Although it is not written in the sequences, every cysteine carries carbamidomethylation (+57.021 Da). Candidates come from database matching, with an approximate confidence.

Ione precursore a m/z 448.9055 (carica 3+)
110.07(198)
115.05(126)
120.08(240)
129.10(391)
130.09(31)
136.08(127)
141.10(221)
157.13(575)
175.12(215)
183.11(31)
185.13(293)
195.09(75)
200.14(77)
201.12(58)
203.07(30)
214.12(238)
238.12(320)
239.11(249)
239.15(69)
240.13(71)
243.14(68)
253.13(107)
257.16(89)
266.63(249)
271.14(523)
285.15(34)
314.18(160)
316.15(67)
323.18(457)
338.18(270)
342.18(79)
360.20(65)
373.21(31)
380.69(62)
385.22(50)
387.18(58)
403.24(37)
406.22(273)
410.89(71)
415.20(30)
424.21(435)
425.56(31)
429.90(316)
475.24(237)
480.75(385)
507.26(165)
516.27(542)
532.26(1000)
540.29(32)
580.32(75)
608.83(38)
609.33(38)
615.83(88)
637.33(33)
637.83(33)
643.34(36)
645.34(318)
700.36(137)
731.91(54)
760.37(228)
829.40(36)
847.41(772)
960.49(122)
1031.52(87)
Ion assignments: y4 at 532.26, y7 at 847.41, internal AL-CO at 157.13, y9^2+ at 516.27, y5^2+ at 323.18, y7^2+ at 424.21, y8^2+ at 480.75, y3^2+ at 238.12, y5 at 645.34, internal AL at 185.13, y2 at 338.18, y4^2+ at 266.63, y3 at 475.24, y6 at 760.37, y1 at 175.12, imm. H at 110.07, y9-H2O^2+ at 507.26, b2 at 314.18, b6 at 700.36, imm. Y at 136.08, y8 at 960.49, y9 at 1031.52, internal GH at 195.09, internal LSD at 316.15, y6^2+ at 380.69, internal LS at 201.12, b3 at 385.22, y7-H2O at 829.40, y10^2+ isotope at 637.83, y10^2+ at 637.33, internal LS-H2O at 183.11, y7-H2O^2+ at 415.20, internal SD at 203.07
Rank 1: AK(+114.04)ALSDLGHYR
How sure: high
Molecular formula: C58H93N19O18
Monoisotopic mass: 1343.6946 Da
Mass error: +0.1 ppm
Intensity explained: 67%
Bond coverage: 10 of 10
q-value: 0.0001
From protein: C3H1-type domain-containing protein (Zc3h7a, Q3UBH9)
Position in protein: 130-140

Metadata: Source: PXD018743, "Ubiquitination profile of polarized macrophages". The biological source of the sample is Mus musculus. Digestion was done with trypsin. Recorded with HCD fragmentation (instrument: Q Exactive).